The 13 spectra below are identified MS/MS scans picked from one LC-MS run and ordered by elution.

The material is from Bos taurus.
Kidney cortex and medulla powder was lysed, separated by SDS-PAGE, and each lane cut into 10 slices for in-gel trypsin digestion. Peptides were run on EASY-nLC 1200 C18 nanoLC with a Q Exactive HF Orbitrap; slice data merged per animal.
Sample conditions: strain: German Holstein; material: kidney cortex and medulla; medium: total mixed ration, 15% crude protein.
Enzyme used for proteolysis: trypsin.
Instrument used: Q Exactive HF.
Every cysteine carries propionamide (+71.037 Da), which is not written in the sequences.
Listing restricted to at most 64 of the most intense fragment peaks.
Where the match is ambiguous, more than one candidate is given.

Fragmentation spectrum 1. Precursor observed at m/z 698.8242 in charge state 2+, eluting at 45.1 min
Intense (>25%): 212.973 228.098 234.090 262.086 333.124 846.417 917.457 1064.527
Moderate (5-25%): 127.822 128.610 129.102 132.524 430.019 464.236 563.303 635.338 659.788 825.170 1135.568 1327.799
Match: SCAFAPADVTSEK
How sure: very high
Mass error: -0.1 ppm | Explained intensity: 60% | Bonds covered: 6 of 12 | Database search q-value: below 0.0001 | Order not fixed by the main ion series: S1-C2, P6-D8, T10-K13
Peak assignments:
* 464.24 = y4
* 563.30 = y5
* 846.42 = y8
* 917.46 = y9
* 1064.53 = y10
* 1135.57 = y11
* 262.09 = b2
* 333.12 = b3
* 129.10 = y1-H2O
* 234.09 = a2

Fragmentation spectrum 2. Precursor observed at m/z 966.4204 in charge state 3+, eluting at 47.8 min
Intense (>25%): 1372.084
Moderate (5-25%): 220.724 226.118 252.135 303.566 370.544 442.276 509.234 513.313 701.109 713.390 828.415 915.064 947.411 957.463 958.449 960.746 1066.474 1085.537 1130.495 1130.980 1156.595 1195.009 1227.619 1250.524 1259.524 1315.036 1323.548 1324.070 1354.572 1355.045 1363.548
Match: GPPQEEEEEEEEEEAAKEDAEAPGLR
How sure: very high
Mass error: +0.8 ppm | Explained intensity: 76% | Bonds covered: 14 of 25 | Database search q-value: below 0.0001 | Order not fixed by the main ion series: A20-E21, P23-R26
Peak assignments:
* 442.28 = y4
* 513.31 = y5
* 713.39 = y7
* 828.42 = y8
* 957.46 = y9
* 1085.54 = y10
* 1156.60 = y11
* 1227.62 = y12
* 1130.50 = y20(2+)
* 1195.01 = y21(2+)
* 1259.52 = y22(2+)
* 1323.55 = y23(2+)
* 1372.08 = y24(2+)
* 915.06 = y24(3+)
* 947.41 = y25(3+)
* 252.14 = b3
* 509.23 = b5
* 1250.52 = y22-H2O(2+)
* 1315.04 = y23-NH3(2+)
* 960.75 = precursor-NH3(3+)
* 226.12 = int(PQ)

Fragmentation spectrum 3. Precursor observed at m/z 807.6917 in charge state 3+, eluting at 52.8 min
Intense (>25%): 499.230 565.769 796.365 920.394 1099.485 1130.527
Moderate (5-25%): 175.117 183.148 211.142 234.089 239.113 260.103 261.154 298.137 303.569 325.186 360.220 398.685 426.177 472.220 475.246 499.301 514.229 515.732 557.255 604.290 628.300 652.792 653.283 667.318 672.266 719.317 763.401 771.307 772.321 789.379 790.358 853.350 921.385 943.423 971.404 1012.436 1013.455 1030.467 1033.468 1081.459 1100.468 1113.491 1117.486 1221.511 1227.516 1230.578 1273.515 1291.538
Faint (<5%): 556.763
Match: THIM[Oxidation]PAEFSSCPLNSDEDVNK
How sure: very high
Mass error: -3.8 ppm | Explained intensity: 74% | Bonds covered: 15 of 20 | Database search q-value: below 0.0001 | Order not fixed by the main ion series: T1-H2, I3-M4, P5-A6, N14-S15, N20-K21
Peak assignments:
* 261.15 = y2
* 360.22 = y3
* 475.25 = y4
* 604.29 = y5
* 719.32 = y6
* 920.39 = y8
* 1033.47 = y9
* 1130.53 = y10
* 565.77 = y10(2+)
* 652.79 = y11(2+)
* 239.11 = b2
* 499.23 = b4
* 667.32 = b6
* 796.37 = b7
* 398.69 = b7(2+)
* 943.42 = b8
* 472.22 = b8(2+)
* 1030.47 = b9
* 515.73 = b9(2+)
* 1117.49 = b10
* 1291.54 = b11
* 1113.49 = y10-NH3
* 556.76 = y10-H2O(2+)
* 557.26 = y10-NH3(2+)
* 1012.44 = b9-H2O
* 1099.49 = b10-H2O
* 1273.52 = b11-H2O
* 183.15 = int(PL-CO)
* 211.14 = int(PL)
* 298.14 = int(PAE)
* 325.19 = int(PLN)

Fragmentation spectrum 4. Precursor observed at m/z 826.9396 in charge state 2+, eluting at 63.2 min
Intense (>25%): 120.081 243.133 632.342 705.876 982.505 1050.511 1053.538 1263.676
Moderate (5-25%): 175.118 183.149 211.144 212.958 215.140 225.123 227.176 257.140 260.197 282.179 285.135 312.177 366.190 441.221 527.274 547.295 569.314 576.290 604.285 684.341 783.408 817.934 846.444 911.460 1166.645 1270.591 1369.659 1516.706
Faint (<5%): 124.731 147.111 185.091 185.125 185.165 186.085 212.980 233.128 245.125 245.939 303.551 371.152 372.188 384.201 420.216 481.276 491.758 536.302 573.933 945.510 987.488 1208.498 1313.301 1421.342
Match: ELFPIAAQVDKEHR
How sure: very high
Mass error: -2.2 ppm | Explained intensity: 66% | Bonds covered: 11 of 13 | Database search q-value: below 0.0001 | Order not fixed by the main ion series: E1-L2, P4-I5
Peak assignments:
* 175.12 = y1
* 312.18 = y2
* 441.22 = y3
* 569.31 = y4
* 684.34 = y5
* 783.41 = y6
* 911.46 = y7
* 982.51 = y8
* 491.76 = y8(2+)
* 1053.54 = y9
* 527.27 = y9(2+)
* 1263.68 = y11
* 632.34 = y11(2+)
* 705.88 = y12(2+)
* 243.13 = b2
* 225.12 = b2-H2O
* 372.19 = b3-H2O
* 215.14 = a2
* 817.93 = precursor-H2O(2+)
* 183.15 = int(PI-CO)
* 211.14 = int(PI)
* 282.18 = int(PIA)
* 481.28 = int(PIAAQ)
* 120.08 = imm F
Probably co-isolated: HFVGYPTNSDFELK, charge 2, m/z 827.40; its peaks: y1 147.11, y2 260.20, b2 285.14, b3 384.20, b5 604.29, y9 1050.51, y11 1270.59, y12 1369.66

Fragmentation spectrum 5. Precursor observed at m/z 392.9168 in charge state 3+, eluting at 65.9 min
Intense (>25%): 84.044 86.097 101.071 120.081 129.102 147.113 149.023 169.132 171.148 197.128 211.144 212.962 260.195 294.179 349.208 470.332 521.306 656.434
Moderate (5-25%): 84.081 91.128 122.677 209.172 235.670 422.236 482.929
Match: VPPVQVSPLIK
How sure: very high
Mass error: +0.7 ppm | Explained intensity: 67% | Bonds covered: 6 of 10 | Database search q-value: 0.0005 | Order not fixed by the main ion series: V1-P2, V4-Q5, V6-S7, P8-L9
Peak assignments:
* 147.11 = y1
* 260.20 = y2
* 470.33 = y4
* 235.67 = y4(2+)
* 656.43 = y6
* 197.13 = b2
* 294.18 = b3
* 521.31 = b5
* 129.10 = y1-H2O
* 169.13 = a2
* 211.14 = int(PL)
* 422.24 = int(PPVQ)
* 84.04 = imm Q-NH3
* 84.08 = imm K-NH3
* 86.10 = imm L/I
* 101.07 = imm Q

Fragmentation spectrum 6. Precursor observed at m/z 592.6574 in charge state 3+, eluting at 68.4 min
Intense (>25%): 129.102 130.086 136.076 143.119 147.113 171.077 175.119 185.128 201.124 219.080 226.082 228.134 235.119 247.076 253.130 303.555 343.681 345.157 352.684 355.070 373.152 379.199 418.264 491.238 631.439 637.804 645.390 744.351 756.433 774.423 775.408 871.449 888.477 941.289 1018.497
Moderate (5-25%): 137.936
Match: LTM[Oxidation]QITALNENLGTIK
How sure: high
Mass error: +0.3 ppm | Explained intensity: 36% | Bonds covered: 6 of 15 | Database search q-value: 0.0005 | Order not fixed by the main ion series: L1-A7, N11-L12, G13-I15
Peak assignments:
* 147.11 = y1
* 418.26 = y4
* 645.39 = y6
* 774.42 = y7
* 775.41 = b7
* 888.48 = b8
* 129.10 = y1-H2O
* 130.09 = y1-NH3
* 201.12 = y4-NH3(2+)
* 756.43 = y7-H2O
* 871.45 = b8-NH3

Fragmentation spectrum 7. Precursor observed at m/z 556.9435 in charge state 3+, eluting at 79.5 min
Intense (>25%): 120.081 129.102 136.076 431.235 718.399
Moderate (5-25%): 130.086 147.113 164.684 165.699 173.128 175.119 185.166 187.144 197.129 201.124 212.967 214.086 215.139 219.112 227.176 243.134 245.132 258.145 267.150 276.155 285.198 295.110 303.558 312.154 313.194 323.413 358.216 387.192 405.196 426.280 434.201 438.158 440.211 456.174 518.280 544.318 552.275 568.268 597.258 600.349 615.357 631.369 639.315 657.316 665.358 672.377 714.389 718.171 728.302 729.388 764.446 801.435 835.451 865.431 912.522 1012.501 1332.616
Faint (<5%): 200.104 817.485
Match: QGADTLAFM[Oxidation]SLLEEK
How sure: very high
Mass error: +0.6 ppm | Explained intensity: 43% | Bonds covered: 8 of 14 | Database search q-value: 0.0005 | Order not fixed by the main ion series: Q1-A7
Peak assignments:
* 147.11 = y1
* 276.16 = y2
* 405.20 = y3
* 518.28 = y4
* 631.37 = y5
* 718.40 = y6
* 865.43 = y7
* 1012.50 = y8
* 657.32 = b7
* 129.10 = y1-H2O
* 130.09 = y1-NH3
* 258.15 = y2-H2O
* 387.19 = y3-H2O
* 801.44 = y7-CH4SO
* 456.17 = b5-NH3
* 568.27 = b6-H2O
* 639.32 = b7-H2O
* 120.08 = imm F

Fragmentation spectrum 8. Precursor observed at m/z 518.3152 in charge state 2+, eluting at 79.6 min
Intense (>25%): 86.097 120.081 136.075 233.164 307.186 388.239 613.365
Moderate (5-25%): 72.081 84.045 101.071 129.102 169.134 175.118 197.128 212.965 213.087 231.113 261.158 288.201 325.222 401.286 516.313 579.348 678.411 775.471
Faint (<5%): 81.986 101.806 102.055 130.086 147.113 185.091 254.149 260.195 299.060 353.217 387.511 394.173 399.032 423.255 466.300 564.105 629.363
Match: FLPVGVLYK
How sure: very high
Mass error: -0.6 ppm | Explained intensity: 72% | Bonds covered: 5 of 8 | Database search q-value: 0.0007 | Order not fixed by the main ion series: F1-L2, G5-V6, L7-Y8
Peak assignments:
* 147.11 = y1
* 423.26 = y3
* 579.35 = y5
* 678.41 = y6
* 775.47 = y7
* 388.24 = y7(2+)
* 261.16 = b2
* 613.37 = b6
* 129.10 = y1-H2O
* 130.09 = y1-NH3
* 233.16 = a2
* 169.13 = int(PV-CO)
* 197.13 = int(PV)
* 254.15 = int(PVG)
* 353.22 = int(PVGV)
* 466.30 = int(PVGVL)
* 629.36 = int(PVGVLY)
* 72.08 = imm V
* 86.10 = imm L/I
* 120.08 = imm F
* 136.08 = imm Y

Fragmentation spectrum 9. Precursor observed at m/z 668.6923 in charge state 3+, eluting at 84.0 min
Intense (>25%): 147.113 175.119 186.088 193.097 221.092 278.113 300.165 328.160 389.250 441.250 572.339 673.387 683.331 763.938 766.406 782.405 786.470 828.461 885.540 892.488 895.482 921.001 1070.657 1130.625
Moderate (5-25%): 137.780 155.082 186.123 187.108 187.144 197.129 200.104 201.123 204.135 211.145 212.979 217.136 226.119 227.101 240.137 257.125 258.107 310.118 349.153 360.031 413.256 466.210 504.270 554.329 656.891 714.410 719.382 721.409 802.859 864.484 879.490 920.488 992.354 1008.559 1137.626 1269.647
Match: YGGAEVDELGKVLTPTQVK
How sure: very high
Mass error: -1.2 ppm | Explained intensity: 46% | Bonds covered: 13 of 18 | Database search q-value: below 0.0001 | Order not fixed by the main ion series: E8-L9, G10-K11, P15-V18
Peak assignments:
* 147.11 = y1
* 572.34 = y5
* 673.39 = y6
* 786.47 = y7
* 885.54 = y8
* 1070.66 = y10
* 656.89 = y12(2+)
* 714.41 = y13(2+)
* 763.94 = y14(2+)
* 828.46 = y15(2+)
* 892.49 = y17(2+)
* 921.00 = y18(2+)
* 221.09 = b2
* 278.11 = b3
* 349.15 = b4
* 554.33 = y5-H2O
* 193.10 = a2
* 186.09 = int(GGA)
* 186.12 = int(GK)
* 258.11 = int(GAE)

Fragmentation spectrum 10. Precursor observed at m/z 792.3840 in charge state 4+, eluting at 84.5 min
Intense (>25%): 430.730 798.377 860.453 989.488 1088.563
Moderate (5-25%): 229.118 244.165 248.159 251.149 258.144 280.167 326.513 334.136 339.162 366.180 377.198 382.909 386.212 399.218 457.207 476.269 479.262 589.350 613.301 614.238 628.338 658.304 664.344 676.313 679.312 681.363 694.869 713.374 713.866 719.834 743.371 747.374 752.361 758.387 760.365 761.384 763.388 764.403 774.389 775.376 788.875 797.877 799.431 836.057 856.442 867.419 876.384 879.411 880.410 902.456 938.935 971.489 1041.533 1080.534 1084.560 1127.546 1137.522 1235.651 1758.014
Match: SSPSLTILAGGHCDDSVGYFVEPCIVETK
How sure: high
Mass error: +2.2 ppm | Explained intensity: 38% | Bonds covered: 9 of 28 | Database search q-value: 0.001 | Order not fixed by the main ion series: S1-Y19, T28-K29
Peak assignments:
* 248.16 = y2
* 377.20 = y3
* 476.27 = y4
* 589.35 = y5
* 763.39 = y6
* 860.45 = y7
* 430.73 = y7(2+)
* 989.49 = y8
* 1088.56 = y9
* 1235.65 = y10
* 971.49 = y8-H2O
* 719.83 = y12-NH3(2+)
* 797.88 = b16-H2O(2+)
* 613.30 = int(PCIVE)
* 798.38 = b16-H2O(2+) isotope

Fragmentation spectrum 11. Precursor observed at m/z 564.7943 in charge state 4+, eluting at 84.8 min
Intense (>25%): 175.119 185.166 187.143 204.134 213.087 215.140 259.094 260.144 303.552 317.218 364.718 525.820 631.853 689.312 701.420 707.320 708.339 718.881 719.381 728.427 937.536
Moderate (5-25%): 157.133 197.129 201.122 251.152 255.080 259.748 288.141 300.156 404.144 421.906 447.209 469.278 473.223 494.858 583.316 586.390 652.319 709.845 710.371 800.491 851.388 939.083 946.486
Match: TIEEYAICPDLHVDLGVLGK
How sure: very high
Mass error: -1.2 ppm | Explained intensity: 57% | Bonds covered: 12 of 19 | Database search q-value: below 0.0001 | Order not fixed by the main ion series: T1-I2, Y5-A6, P9-D10, L15-V17, G19-K20
Peak assignments:
* 204.13 = y2
* 317.22 = y3
* 586.39 = y6
* 701.42 = y7
* 800.49 = y8
* 937.54 = y9
* 469.28 = y9(2+)
* 525.82 = y10(2+)
* 631.85 = y12(2+)
* 718.88 = y13(2+)
* 215.14 = b2
* 473.22 = b4
* 707.32 = b6
* 710.37 = y13-NH3(2+)
* 197.13 = b2-H2O
* 689.31 = b6-H2O
* 187.14 = a2
* 213.09 = int(PD)
* 251.15 = int(LH)
* 259.09 = int(EE)
* 719.38 = y13(2+) isotope

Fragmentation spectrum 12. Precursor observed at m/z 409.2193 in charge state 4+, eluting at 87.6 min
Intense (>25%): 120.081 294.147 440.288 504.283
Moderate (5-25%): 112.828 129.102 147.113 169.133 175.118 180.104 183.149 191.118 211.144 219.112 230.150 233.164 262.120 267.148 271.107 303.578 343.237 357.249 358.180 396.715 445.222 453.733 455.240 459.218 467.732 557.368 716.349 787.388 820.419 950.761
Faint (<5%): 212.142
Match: FAGLHFFNPVPLM[Oxidation]K
How sure: high
Mass error: -0.3 ppm | Explained intensity: 69% | Bonds covered: 6 of 13 | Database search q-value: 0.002 | Order not fixed by the main ion series: F1-A2, G3-F7, P9-V10, P11-L12
Peak assignments:
* 147.11 = y1
* 294.15 = y2
* 504.28 = y4
* 219.11 = b2
* 820.42 = b7
* 467.73 = b8(2+)
* 129.10 = y1-H2O
* 230.15 = y2-CH4SO
* 440.29 = y4-CH4SO
* 459.22 = b8-NH3(2+)
* 191.12 = a2
* 183.15 = int(PL-CO)
* 211.14 = int(PL)
* 262.12 = int(FN)
* 358.18 = int(PLM[Oxidation])
* 455.24 = int(GLHF)
* 120.08 = imm F

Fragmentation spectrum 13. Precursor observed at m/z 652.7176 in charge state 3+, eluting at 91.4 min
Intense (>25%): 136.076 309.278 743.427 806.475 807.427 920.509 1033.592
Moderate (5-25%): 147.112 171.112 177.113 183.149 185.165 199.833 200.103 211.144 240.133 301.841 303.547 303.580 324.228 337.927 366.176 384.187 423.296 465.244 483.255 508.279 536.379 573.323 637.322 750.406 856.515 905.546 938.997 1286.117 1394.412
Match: AGATTVPLLVLLGLEM[Oxidation]TLK
How sure: high
Mass error: -3.4 ppm | Explained intensity: 72% | Bonds covered: 8 of 18 | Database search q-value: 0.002 | Order not fixed by the main ion series: A1-A3, T4-V10, M16-L18
Peak assignments:
* 147.11 = y1
* 508.28 = y4
* 637.32 = y5
* 750.41 = y6
* 807.43 = y7
* 920.51 = y8
* 1033.59 = y9
* 200.10 = b3
* 573.32 = y5-CH4SO
* 743.43 = y7-CH4SO
* 856.52 = y8-CH4SO
* 384.19 = b5-H2O
* 483.26 = b6-H2O
* 806.48 = b9-H2O
* 905.55 = b10-H2O
* 171.11 = int(LG)
* 183.15 = int(PL-CO)
* 211.14 = int(PL)
* 324.23 = int(PLL)
* 423.30 = int(VPLL)
* 536.38 = int(PLLVL)